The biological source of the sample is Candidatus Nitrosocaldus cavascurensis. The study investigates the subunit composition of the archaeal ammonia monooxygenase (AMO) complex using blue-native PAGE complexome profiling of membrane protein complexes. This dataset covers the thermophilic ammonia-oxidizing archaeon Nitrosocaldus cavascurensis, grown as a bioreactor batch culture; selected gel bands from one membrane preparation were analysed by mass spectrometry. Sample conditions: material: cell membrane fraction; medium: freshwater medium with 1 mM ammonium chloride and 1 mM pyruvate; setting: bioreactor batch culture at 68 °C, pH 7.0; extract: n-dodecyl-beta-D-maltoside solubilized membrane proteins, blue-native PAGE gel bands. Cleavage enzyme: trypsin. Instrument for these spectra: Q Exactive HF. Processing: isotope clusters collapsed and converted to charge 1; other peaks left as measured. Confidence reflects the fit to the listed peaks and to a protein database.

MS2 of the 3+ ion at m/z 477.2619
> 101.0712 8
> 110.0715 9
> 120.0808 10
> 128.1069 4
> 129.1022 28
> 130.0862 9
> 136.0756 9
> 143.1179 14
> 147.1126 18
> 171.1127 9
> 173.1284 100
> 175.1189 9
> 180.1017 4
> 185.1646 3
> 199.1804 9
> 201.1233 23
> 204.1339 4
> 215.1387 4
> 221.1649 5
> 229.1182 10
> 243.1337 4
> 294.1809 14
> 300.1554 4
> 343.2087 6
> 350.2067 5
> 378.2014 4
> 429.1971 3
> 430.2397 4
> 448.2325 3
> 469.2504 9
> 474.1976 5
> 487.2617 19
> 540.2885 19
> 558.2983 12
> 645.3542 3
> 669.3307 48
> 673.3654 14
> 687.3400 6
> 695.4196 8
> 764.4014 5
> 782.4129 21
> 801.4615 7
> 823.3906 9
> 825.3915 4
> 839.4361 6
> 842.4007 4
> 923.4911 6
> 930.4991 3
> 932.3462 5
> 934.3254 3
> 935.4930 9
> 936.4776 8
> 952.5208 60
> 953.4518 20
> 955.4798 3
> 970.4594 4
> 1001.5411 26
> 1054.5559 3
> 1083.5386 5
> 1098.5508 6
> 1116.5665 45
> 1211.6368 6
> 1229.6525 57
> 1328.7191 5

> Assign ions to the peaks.
y1 +K at 147.1126 | y2 +F at 294.1809 | y3++ +I at 204.1339 | y5 +HE at 673.3654 | y6 +K at 801.4615 | y7 +E at 930.4991 | y8 +A at 1001.5411 | y9 +D at 1116.5665 | y10 +I at 1229.6525 | y11 +V at 1328.7191 | b2 +TV at 201.1233 | y1-H2O at 129.1022 | y1-NH3 at 130.0862 | y9-H2O at 1098.5508 | y10-H2O at 1211.6368 | a2 at 173.1284 | int. EI-CO at 215.1387 | int. ID at 229.1182 | int. EI at 243.1337 | int. IDA at 300.1554 | int. IDAE at 429.1971 | imm(H) at 110.0715 | imm(F) at 120.0808

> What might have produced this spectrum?
1. TVIDAEKHEIFK (very high)

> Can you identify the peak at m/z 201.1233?
The signal at m/z 201.1233 corresponds to b2, namely the first 2 residues (TV), charge 1+.